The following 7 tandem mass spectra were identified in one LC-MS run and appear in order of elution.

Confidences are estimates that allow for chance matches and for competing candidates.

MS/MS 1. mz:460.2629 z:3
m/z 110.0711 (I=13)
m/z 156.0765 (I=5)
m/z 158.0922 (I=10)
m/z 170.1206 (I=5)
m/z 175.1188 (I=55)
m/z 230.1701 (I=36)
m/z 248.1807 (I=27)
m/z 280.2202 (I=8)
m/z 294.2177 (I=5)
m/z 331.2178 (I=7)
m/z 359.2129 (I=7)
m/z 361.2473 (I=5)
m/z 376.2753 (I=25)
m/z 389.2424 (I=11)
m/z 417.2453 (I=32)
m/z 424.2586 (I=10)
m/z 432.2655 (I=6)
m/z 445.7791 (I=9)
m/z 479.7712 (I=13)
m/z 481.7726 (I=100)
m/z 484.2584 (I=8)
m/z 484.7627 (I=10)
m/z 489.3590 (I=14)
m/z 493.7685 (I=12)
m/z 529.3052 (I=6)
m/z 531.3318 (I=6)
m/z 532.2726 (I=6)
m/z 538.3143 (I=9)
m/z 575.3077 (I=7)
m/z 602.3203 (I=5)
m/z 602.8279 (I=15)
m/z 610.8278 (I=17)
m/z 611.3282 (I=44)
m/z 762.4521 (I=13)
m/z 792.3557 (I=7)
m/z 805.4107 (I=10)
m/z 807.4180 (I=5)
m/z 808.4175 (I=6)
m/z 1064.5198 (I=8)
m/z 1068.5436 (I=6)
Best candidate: (+229.16)-K(+229.16)MEDIER (prob. 98%)
Molecular formula: C53[13C]8H105N13[15N]2O18S | Calculated mass: 1377.7692 Da | Bond coverage: 5 of 6 | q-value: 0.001
Fragment annotation: y1-NH3 = 158.0922; y1 = 175.1188; whole tag = 230.1701; b1++ = 294.2177; y3 = 417.2453; b3++ = 424.2586; b4++ = 481.7726; b5-H2O++ = 529.3052; y4 = 532.2726; b5++ = 538.3143; y6 = 792.3557

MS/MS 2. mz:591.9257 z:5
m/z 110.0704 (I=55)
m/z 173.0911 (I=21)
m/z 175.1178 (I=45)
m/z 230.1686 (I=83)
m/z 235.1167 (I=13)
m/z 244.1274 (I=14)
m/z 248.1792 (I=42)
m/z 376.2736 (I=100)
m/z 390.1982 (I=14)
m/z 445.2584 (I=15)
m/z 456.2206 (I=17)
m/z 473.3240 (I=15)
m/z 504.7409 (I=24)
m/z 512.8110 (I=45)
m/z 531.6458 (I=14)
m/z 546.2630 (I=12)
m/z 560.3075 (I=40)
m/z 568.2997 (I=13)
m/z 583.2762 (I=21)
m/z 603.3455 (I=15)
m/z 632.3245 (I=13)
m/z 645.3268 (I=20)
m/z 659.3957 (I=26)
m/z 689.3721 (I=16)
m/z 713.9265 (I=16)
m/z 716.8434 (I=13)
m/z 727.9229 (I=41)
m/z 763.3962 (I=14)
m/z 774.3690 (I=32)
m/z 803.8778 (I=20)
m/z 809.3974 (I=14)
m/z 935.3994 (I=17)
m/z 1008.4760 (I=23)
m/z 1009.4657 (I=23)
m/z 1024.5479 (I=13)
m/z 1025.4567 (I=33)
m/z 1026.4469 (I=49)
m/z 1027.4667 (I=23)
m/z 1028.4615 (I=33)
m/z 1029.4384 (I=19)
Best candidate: (+229.16)-EPK(+229.16)PNPPVHHIIEPHEVEQNR picked at isotope +1 (prob. 90%)
Molecular formula: C126[13C]8H210N36[15N]2O37 | Calculated mass: 2953.5928 Da | Bond coverage: 9 of 20 | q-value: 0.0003 | Taxon: Mus musculus
Fragment annotation: H immonium = 110.0704; y1 = 175.1178; whole tag = 230.1686; y7++ = 456.2206; y8++ = 504.7409; b5++ = 512.8110; y4 = 546.2630; y5 = 645.3268; b8++ = 659.3957; b9++ = 727.9229; y6 = 774.3690; y8 = 1008.4760

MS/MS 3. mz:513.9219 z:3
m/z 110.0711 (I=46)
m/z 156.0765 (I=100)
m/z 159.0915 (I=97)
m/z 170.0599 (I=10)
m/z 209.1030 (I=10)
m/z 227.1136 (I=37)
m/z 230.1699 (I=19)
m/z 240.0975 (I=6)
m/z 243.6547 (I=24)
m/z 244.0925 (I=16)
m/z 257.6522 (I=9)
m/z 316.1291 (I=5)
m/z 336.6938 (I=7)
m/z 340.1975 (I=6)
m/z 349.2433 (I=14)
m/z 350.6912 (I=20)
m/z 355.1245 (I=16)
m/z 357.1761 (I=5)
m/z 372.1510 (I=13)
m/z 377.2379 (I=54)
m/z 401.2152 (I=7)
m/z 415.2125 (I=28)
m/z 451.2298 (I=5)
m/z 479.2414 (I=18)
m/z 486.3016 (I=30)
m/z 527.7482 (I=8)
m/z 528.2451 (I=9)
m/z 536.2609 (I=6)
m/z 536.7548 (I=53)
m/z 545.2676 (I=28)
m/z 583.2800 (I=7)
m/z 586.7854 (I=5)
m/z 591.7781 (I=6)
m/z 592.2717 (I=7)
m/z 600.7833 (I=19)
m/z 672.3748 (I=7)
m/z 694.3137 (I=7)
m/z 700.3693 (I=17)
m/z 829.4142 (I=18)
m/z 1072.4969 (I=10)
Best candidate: (+229.16)-FHWEQDQIAH (prob. 99%)
Molecular formula: C68[13C]4H99N18[15N]O19 | Calculated mass: 1538.7469 Da | Bond coverage: 9 of 9 | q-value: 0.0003
Fragment annotation: H immonium = 110.0711; y1 = 156.0765; W immonium = 159.0915; y2-H2O = 209.1030; y2 = 227.1136; whole tag = 230.1699; internal QD = 244.0925; b2++ = 257.6522; internal WE = 316.1291; y3 = 340.1975; a1 = 349.2433; b3++ = 350.6912; internal DQI = 357.1761; internal QDQ = 372.1510; b1 = 377.2379; b4++ = 415.2125; y4-NH3 = 451.2298; b5++ = 479.2414; a2 = 486.3016; b6-H2O++ = 527.7482; b6-NH3++ = 528.2451; b6++ = 536.7548; y5 = 583.2800; b7-H2O++ = 591.7781; b7-NH3++ = 592.2717; b7++ = 600.7833; a3 = 672.3748; y6-NH3 = 694.3137; b3 = 700.3693; b4 = 829.4142; b6 = 1072.4969

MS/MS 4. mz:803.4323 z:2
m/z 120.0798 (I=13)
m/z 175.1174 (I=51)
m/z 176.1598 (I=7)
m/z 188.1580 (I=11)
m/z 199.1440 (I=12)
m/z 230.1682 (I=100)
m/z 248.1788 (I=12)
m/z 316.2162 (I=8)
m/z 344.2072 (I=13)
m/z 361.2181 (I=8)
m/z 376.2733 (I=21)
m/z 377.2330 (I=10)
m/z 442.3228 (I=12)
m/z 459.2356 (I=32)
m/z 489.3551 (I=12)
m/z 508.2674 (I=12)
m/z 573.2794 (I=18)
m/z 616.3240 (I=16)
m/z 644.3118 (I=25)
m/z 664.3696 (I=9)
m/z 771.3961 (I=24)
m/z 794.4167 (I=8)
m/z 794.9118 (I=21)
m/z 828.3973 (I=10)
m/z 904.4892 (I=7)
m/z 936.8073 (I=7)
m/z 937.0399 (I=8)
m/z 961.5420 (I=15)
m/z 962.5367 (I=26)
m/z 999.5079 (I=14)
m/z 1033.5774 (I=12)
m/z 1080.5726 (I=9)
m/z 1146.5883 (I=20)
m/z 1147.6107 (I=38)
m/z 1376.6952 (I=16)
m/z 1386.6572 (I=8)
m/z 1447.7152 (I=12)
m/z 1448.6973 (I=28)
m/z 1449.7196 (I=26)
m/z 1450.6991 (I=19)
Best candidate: (+229.16)-NDNAPSIGFVSVR picked at isotope +1 (prob. 99%)
Molecular formula: C67[13C]4H114N19[15N]O22 | Calculated mass: 1603.8521 Da | Bond coverage: 8 of 12 | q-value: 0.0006
Fragment annotation: F immonium = 120.0798; y1 = 175.1174; whole tag = 230.1682; a1 = 316.2162; b1 = 344.2072; y3 = 361.2181; b2 = 459.2356; y10-NH3++ = 508.2674; b3 = 573.2794; a4 = 616.3240; b4 = 644.3118; y6 = 664.3696; p-NH3++ = 794.4167; p-NH3++ iso1 = 794.9118; b6 = 828.3973; y9 = 961.5420; y9 iso1 = 962.5367

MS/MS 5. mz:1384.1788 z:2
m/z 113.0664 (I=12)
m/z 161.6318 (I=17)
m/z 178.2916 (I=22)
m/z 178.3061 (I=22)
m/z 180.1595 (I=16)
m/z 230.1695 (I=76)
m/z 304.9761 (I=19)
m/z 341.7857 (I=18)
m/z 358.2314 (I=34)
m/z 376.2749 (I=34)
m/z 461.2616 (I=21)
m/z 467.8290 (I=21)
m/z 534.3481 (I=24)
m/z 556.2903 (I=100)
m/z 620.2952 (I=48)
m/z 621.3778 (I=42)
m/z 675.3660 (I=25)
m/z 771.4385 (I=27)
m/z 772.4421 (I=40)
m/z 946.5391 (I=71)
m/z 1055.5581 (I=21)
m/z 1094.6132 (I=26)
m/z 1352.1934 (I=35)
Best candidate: (+229.16)-QM(+15.99)DFPGESSSQSFFPVESGTK(+229.16) picked at isotope +1 (prob. 85%)
Molecular formula: C116[13C]8H186N26[15N]2O41S | Calculated mass: 2765.3260 Da | Bond coverage: 6 of 20 | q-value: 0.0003
Fragment annotation: whole tag = 230.1695; b1 = 358.2314; y1 = 376.2749; y3 = 534.3481; b3 = 620.2952; y4 = 621.3778; y7 = 946.5391

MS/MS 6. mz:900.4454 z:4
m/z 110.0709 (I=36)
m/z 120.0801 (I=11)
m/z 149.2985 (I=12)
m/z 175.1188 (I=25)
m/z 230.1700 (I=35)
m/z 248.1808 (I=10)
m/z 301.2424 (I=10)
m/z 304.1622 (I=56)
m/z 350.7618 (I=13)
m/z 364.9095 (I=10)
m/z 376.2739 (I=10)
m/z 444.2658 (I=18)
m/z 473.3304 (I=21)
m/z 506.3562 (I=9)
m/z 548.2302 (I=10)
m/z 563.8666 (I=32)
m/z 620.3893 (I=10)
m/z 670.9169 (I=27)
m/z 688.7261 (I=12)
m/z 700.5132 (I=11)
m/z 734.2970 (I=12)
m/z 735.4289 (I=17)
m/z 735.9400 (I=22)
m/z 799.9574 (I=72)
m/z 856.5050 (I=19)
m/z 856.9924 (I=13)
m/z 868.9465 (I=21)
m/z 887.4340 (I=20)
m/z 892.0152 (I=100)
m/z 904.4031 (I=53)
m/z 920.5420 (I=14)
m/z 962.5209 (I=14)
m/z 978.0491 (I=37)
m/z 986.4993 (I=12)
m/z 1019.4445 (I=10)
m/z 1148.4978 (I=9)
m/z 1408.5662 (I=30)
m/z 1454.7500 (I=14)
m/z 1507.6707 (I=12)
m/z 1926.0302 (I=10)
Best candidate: (+229.16)-LK(+229.16)PLTDVDEEIQNHVMEEN(+0.98)GIGEEDER picked at isotope +1 (prob. 90%)
Molecular formula: C146[13C]8H247N37[15N]2O57S | Calculated mass: 3596.7558 Da | Bond coverage: 15 of 26 | Taxon: Mus musculus
Fragment annotation: H immonium = 110.0709; y1 = 175.1188; whole tag = 230.1700; y2 = 304.1622; b2++ = 350.7618; b5++ = 506.3562; y4 = 548.2302; b6++ = 563.8666; b8++ = 670.9169; b2 = 700.5132; y6 = 734.2970; b9++ = 735.4289; b10++ = 799.9574; b11++ = 856.5050; y8 = 904.4031; b12++ = 920.5420; y9 = 1019.4445; y12 = 1408.5662

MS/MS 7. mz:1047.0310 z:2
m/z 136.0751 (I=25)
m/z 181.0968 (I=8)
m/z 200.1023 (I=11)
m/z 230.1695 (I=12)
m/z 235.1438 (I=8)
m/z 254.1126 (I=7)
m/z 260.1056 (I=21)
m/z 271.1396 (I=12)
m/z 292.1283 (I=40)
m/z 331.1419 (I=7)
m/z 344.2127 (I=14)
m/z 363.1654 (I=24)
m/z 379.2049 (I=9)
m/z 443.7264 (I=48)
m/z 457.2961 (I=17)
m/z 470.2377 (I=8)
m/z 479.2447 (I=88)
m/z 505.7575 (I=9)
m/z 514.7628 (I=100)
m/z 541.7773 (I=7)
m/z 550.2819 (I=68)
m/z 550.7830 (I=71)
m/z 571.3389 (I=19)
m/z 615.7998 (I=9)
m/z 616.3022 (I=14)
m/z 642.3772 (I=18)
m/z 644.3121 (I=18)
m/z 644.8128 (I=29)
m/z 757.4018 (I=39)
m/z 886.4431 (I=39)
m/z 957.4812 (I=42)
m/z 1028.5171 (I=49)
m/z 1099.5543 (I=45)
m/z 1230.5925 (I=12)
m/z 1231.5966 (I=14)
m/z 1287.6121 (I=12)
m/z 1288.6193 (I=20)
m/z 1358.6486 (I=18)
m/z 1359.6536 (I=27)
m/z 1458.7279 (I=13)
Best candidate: (+229.16)-NINADEAAAMGAVYQAAAL (prob. 99%)
Molecular formula: C87[13C]4H146N23[15N]O30S | Calculated mass: 2092.0462 Da | Bond coverage: 12 of 18 | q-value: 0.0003
Fragment annotation: Y immonium = 136.0751; whole tag = 230.1695; internal AMG = 260.1056; internal QAA = 271.1396; internal AAMG = 331.1419; b1 = 344.2127; internal YQA = 363.1654; b2 = 457.2961; b3 = 571.3389; b4 = 642.3772; b5 = 757.4018; b6 = 886.4431; b7 = 957.4812; b8 = 1028.5171; b9 = 1099.5543; b10 = 1230.5925; b10 iso1 = 1231.5966; b11 = 1287.6121; b12 = 1358.6486; b12 iso1 = 1359.6536

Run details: The study's record names Homo sapiens and Mus musculus. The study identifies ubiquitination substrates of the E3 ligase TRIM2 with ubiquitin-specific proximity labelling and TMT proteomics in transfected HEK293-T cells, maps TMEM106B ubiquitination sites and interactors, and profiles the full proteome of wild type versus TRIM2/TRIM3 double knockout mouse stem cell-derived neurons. Sample details: method: TMT isobaric labelling, high pH reversed-phase fractionation, nanoLC-MS/MS DDA; fraction: fraction 10. Proteins were digested with trypsin. Ion dissociation was performed by HCD.